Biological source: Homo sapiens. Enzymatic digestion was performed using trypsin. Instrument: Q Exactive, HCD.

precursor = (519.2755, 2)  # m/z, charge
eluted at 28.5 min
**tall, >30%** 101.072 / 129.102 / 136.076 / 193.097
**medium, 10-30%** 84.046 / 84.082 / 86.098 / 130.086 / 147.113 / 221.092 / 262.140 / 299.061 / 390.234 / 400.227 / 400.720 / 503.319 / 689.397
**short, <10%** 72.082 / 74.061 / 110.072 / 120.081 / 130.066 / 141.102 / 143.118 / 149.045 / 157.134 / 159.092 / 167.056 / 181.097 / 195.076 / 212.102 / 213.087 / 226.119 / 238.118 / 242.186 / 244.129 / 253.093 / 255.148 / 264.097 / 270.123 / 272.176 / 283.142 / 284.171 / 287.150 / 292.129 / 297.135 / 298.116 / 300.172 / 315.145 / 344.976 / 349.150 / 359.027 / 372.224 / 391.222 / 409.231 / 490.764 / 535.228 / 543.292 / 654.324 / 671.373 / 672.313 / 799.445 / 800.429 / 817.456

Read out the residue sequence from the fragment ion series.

The neutral mass is 1036.536 Da for the 2+ precursor at m/z 519.2755.

Reading from the C-terminal end, the y series starts at water plus a proton (19.018):
y1 147.113: +128.095 = K
y2 262.140: +115.027 = D
y3 390.234: +128.094 = K
y4 503.319: +113.085 = L/I
y5 689.397: +186.078 = W
y6 817.456: +128.059 = Q
Beyond the last y ion, up to the whole peptide (MH+): 220.09 = a gap that could be G + Y

b ladder as read from the N-terminus, with a proton (1.007) as the base:
b2 221.092: +220.085 = a gap that could be G + Y
b3 349.150: +128.058 = Q
b4 535.228: +186.078 = W

Putting the steps together: [220.085]QWLKDK. This is not a full sequence. L = Leu or Ile.

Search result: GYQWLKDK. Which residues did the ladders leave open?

- GY: calculated 220.085, observed 220.085
Whole peptide: calculated 1036.534 Da, measured 1036.536.

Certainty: secure, 99%
Fragment annotation: Q-NH3 immonium (84.05); K-NH3 immonium (84.08); L/I immonium (86.10); Q immonium (101.07); y1-H2O (129.10); y1-NH3 (130.09); Y immonium (136.08); y1 (147.11); W immonium (159.09); a2 (193.10); b2 (221.09); int(LK) (242.19); y2-H2O (244.13); y2 (262.14); int(WL-CO) (272.18); int(QW-CO) (287.15); int(YQ) (292.13); int(WL) (300.17); int(QW) (315.15); b3 (349.15); y3-H2O (372.22); y3 (390.23); y6-H2O^2+ (400.23); y6-NH3^2+ (400.72); y6^2+ (409.23); y7^2+ (490.76); y4 (503.32); b4 (535.23); int(WLKD) (543.29); y5 (689.40); y6-H2O (799.45); y6-NH3 (800.43); y6 (817.46)